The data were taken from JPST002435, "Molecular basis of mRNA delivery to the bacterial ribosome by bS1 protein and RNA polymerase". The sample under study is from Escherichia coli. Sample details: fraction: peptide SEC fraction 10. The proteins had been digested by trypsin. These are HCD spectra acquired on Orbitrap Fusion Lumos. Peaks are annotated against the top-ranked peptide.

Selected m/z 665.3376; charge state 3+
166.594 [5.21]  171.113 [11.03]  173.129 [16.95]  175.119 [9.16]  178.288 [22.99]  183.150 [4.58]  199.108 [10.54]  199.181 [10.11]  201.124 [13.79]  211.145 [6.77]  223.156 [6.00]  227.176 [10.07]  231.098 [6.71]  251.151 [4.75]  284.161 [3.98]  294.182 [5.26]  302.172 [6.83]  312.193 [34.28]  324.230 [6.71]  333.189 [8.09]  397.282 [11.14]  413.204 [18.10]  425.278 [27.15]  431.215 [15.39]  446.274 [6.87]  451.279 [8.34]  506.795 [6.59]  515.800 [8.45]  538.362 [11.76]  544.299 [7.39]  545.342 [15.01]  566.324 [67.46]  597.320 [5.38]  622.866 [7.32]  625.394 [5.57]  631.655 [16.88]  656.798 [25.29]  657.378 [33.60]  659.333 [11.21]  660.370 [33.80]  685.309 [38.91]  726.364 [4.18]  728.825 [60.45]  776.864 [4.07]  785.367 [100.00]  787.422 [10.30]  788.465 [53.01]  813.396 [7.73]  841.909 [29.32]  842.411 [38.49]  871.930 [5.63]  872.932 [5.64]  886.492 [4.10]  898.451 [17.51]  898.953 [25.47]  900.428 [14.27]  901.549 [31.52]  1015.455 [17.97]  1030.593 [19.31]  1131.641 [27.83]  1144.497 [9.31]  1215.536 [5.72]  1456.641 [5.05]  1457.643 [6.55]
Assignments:
| m/z | ion |
|---|---|
| 175.119 | y1 +R |
| 597.320 | y4 +MYK |
| 726.364 | y5 +E |
| 813.396 | y6 +S |
| 900.428 | y7 +S |
| 1015.455 | y8 +D |
| 1144.497 | y9 +E |
| 1215.536 | y10 +A |
| 656.798 | y11 2+ +P |
| 685.309 | y12 2+ +G |
| 1456.641 | y13 +S |
| 728.825 | y13 2+ |
| 785.367 | y14 2+ +I |
| 841.909 | y15 2+ +I |
| 898.451 | y16 2+ +L |
| 631.655 | y17 3+ +P |
| 199.108 | b2 +TP |
| 312.193 | b3 +L |
| 425.278 | b4 +I |
| 538.362 | b5 +I |
| 625.394 | b6 +S |
| 294.182 | b3-H2O |
| 171.113 | a2 |
| 397.282 | a4 |
| 659.333 | parent-H2O 3+ |
| 173.129 | internal IS-CO |
| 183.150 | internal PL-CO |
| 199.181 | internal LI-CO |
| 201.124 | internal IS |
| 211.145 | internal PL |
| 227.176 | internal LI |
| 324.230 | internal PLI |
| 842.411 | y15 2+ iso1 |
| 898.953 | y16 2+ iso1 |
| 1457.643 | y13 iso1 |
Candidates:
1. TPLIISGPAEDSSEMYKR 99%
Calculated mass: 1992.9826 Da | Precursor error: +4.2 ppm | Share of listed intensity explained: 58% | Backbone bonds with an ion: 15 of 17 | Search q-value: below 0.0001 | Source protein: Protein translocase subunit SecA (secA, Q8X996) | Protein positions: 221-238 | Species: Escherichia coli